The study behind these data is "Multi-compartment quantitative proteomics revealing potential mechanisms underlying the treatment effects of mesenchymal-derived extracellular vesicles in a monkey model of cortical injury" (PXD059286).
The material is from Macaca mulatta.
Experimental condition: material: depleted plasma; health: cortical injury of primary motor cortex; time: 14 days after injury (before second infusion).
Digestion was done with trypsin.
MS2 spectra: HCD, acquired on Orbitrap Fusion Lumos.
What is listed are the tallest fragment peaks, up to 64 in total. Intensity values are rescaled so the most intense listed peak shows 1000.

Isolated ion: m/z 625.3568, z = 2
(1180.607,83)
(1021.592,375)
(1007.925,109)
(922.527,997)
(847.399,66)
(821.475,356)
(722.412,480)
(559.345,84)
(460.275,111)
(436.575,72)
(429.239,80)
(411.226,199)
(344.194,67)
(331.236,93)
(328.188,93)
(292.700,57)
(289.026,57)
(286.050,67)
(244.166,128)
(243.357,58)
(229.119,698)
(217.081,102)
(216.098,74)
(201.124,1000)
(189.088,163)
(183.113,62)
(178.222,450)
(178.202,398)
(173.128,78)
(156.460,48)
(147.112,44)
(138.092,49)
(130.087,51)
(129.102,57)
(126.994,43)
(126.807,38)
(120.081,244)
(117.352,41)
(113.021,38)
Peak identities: y1 +K at 147.112, y3 +AL at 331.236, y4 +E at 460.275, y5 +V at 559.345, y6 +Y at 722.412, y7 +V at 821.475, y8 +T at 922.527, y9 +V at 1021.592, b2 +DL at 229.119, b3 +V at 328.188, b4 +T at 429.239, y1-H2O at 129.102, y1-NH3 at 130.087, b4-H2O at 411.226, a2 at 201.124
Best candidate: DLVTVYVEALK
Est. probability: 0.99
Theoretical neutral mass: 1248.6966 Da; Mass error: +2.0 ppm; Backbone bonds with an ion: 8 of 10; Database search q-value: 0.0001; Protein: Apolipoprotein A-I (APOA1, F7FQM7); Precursor neutral mass: 1248.699 Da